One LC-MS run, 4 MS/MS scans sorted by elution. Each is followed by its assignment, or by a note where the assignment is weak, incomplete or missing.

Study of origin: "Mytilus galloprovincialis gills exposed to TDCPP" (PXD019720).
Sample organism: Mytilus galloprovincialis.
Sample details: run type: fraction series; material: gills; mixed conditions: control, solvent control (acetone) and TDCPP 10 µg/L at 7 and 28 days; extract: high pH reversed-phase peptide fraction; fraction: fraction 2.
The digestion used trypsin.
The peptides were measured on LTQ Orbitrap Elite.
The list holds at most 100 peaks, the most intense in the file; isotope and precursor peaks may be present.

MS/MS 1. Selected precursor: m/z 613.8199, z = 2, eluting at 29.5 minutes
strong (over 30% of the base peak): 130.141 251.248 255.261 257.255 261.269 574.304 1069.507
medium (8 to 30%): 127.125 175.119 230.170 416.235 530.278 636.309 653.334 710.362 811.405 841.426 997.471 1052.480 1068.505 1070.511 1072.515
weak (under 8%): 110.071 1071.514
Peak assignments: 175.119 [y1] | 653.334 [y7] | 710.362 [y8] | 811.405 [y9] | 416.235 [b2] | 574.304 [b4] | 841.426 [b7] | 636.309 [y7-NH3] | 230.170 [intact tag] | 127.125 [reporter ion] | 130.141 [reporter ion]
Candidates:
* (+229.16)-GETGPP(+15.99)GPGGR | likely
* (+229.16)-GETGPPGP(+15.99)GGR | unlikely
The site of the modification is ambiguous.

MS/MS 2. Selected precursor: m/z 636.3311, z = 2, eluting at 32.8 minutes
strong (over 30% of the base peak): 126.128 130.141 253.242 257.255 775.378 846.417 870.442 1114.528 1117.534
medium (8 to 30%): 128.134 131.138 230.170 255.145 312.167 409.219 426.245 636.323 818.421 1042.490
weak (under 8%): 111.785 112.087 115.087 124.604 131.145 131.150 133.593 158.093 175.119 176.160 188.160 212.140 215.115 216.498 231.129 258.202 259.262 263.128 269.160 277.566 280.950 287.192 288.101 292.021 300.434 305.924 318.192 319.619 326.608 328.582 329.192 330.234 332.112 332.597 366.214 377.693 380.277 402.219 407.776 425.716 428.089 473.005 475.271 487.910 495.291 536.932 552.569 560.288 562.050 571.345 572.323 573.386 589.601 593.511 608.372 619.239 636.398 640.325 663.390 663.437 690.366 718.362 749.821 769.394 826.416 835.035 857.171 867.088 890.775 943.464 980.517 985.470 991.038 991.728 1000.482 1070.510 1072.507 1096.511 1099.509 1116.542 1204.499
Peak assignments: 175.119 [y1] | 329.192 [y3] | 426.245 [y4] | 769.394 [y9] | 870.442 [y10] | 985.470 [y11] | 287.192 [b1] | 402.219 [b2] | 560.288 [b4] | 718.362 [b6] | 775.378 [b7] | 846.417 [b8] | 943.464 [b9] | 1000.482 [b10] | 158.093 [y1-NH3] | 255.145 [y2-NH3] | 312.167 [y3-NH3] | 409.219 [y4-NH3] | 475.271 [a3] | 690.366 [a6] | 818.421 [a8] | 112.087 [immonium R-NH3] | 230.170 [intact tag] | 126.128 [reporter ion] | 128.134 [reporter ion] | 130.141 [reporter ion] | 131.138 [reporter ion] | 131.145 [reporter ion] | 131.150 [reporter ion]
Candidates:
* (+229.16)-GDTGGTGAPGPR | likely

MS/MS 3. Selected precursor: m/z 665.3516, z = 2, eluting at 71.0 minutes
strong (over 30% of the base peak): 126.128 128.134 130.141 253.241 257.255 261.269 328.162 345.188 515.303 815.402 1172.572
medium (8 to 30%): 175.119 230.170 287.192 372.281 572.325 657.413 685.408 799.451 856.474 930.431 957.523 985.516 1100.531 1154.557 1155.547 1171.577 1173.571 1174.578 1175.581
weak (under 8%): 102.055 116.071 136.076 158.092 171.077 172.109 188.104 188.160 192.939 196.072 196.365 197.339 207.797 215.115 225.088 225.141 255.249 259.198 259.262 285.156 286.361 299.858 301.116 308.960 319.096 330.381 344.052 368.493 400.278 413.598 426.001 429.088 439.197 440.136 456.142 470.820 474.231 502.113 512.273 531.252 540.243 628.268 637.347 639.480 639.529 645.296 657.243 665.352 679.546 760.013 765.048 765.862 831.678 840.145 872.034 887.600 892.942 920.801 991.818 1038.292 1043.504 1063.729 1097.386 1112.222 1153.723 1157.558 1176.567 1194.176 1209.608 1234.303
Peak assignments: 175.119 [y1] | 345.188 [y3] | 474.231 [y4] | 531.252 [y5] | 645.296 [y6] | 815.402 [y8] | 930.431 [y9] | 1043.504 [y10] | 287.192 [b1] | 400.278 [b2] | 515.303 [b3] | 572.325 [b4] | 685.408 [b5] | 799.451 [b6] | 856.474 [b7] | 985.516 [b8] | 158.092 [y1-NH3] | 215.115 [y2-NH3] | 328.162 [y3-NH3] | 628.268 [y6-NH3] | 259.198 [a1] | 372.281 [a2] | 657.413 [a5] | 957.523 [a8] | 665.352 [precursor²⁺] | 285.156 [int GIN] | 301.116 [int NGE] | 102.055 [immonium E] | 230.170 [intact tag] | 126.128 [reporter ion] | 128.134 [reporter ion] | 130.141 [reporter ion]
Candidates:
* (+229.16)-GLDGINGEP(+15.99)GR | likely

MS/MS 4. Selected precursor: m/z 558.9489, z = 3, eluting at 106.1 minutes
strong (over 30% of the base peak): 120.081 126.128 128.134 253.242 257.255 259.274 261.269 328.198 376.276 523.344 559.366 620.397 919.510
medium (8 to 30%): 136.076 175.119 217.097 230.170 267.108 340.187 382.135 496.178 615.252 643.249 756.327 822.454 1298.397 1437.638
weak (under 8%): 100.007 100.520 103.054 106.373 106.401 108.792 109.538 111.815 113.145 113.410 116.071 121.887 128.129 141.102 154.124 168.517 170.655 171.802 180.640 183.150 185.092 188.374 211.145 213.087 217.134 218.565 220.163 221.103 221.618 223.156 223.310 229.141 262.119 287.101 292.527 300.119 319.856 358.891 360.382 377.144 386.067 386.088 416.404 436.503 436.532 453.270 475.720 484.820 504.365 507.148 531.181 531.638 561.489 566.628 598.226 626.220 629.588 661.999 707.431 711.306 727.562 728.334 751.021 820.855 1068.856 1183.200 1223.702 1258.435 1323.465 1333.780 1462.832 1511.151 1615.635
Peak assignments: 376.276 [y1] | 523.344 [y2] | 620.397 [y3] | 707.431 [y4] | 822.454 [y5] | 919.510 [y6] | 262.119 [b2] | 377.144 [b3] | 643.249 [b5] | 756.327 [b6] | 626.220 [b5-NH3] | 615.252 [a5] | 728.334 [a6] | 300.119 [int PDS] | 382.135 [int DEH] | 496.178 [int NDEH] | 120.081 [immonium F] | 230.170 [intact tag] | 126.128 [reporter ion] | 128.129 [reporter ion] | 128.134 [reporter ion]
Candidates:
* FNDEHIPDSPFK(+229.16) | confident